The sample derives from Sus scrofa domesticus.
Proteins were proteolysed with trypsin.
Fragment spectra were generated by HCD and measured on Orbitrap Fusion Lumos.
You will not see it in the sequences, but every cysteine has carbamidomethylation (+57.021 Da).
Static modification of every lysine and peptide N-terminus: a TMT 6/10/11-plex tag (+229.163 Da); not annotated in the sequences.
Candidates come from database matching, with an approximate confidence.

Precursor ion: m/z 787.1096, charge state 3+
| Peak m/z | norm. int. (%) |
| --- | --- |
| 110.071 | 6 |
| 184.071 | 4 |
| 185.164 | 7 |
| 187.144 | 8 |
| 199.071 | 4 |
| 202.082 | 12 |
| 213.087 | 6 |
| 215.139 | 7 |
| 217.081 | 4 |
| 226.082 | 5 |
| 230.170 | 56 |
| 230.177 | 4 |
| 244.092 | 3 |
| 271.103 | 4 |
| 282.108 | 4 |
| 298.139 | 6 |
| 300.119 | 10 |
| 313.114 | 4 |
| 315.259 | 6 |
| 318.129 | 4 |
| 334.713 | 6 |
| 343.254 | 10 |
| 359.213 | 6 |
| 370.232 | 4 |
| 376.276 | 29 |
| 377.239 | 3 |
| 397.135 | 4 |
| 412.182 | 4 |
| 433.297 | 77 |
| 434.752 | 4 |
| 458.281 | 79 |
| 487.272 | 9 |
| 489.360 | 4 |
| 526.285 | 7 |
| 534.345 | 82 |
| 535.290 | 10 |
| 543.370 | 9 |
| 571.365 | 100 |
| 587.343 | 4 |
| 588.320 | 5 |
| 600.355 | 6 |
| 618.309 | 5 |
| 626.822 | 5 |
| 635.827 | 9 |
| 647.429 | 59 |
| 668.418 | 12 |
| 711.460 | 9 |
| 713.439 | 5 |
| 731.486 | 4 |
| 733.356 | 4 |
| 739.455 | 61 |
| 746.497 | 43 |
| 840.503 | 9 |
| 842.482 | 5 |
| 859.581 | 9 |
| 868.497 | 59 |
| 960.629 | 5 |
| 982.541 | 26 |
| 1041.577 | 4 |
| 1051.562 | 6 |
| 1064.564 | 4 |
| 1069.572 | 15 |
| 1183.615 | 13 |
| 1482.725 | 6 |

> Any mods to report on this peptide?
None.

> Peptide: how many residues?
Residues: 18.

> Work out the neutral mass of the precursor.
(m/z − 1.00728) × 3 = 2358.307 Da.

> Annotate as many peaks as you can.
int NS-H2O 184.071, int TI-CO 187.144, int SE-H2O 199.071, int NS 202.082, int TI 215.139, int SE 217.081, int EN-H2O 226.082, whole tag 230.170, int EN 244.092, int PAE 298.139, int SET-H2O 300.119, a1 315.259, int SET 318.129, b1 343.254, y1 376.276, int PAEN 412.182, y2 433.297, b2 458.281, y3 534.345, a3 543.370, b3 571.365, y4 647.429, b4 668.418, a5 711.460, b5 739.455, y5 746.497, a6 840.503, y6 859.581, b6 868.497, y7 960.629, b7 982.541, a8 1041.577, b8-H2O 1051.562, b8 1069.572, b9 1183.615, b12-H2O 1482.725

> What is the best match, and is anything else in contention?
IDLPAENSNSETIVITGK
Reliability: near certain

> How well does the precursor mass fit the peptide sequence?
Theoretical m/z = 787.1089, thus error = +0.9 ppm.

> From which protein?
Vigilin (HDLBP, A0A0B8S073), residues 615 to 632.

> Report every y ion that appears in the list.
y1, y2, y3, y4, y5, y6 and y7.

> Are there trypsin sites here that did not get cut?
No missed sites.